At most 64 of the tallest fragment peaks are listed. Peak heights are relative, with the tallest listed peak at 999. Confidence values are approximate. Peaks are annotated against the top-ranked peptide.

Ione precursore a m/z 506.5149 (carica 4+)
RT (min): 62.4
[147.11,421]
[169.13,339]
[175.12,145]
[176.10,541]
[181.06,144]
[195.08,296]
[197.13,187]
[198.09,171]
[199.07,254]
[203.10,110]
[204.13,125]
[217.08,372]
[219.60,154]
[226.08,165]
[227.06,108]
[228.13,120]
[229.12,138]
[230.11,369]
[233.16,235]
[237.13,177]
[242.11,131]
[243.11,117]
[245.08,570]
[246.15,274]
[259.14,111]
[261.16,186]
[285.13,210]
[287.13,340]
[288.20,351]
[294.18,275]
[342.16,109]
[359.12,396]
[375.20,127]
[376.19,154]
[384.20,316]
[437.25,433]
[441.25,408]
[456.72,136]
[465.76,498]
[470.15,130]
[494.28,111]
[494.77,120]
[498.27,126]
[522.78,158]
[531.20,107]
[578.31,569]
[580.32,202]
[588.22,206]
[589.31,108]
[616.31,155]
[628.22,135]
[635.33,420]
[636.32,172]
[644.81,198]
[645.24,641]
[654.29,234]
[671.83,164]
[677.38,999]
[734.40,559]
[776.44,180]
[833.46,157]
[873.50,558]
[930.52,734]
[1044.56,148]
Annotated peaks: none
Best candidate: not identified
Precursor neutral mass: 2022.030 Da

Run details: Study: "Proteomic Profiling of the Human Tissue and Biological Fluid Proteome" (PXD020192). Taxonomy: Homo sapiens. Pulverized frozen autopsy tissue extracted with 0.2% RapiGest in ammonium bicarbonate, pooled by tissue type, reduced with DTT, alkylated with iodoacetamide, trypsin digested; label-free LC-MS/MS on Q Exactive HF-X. Recorded for this sample: material: frontal cortex; clinical group: normal. Cleavage enzyme: trypsin. Acquired with HCD fragmentation.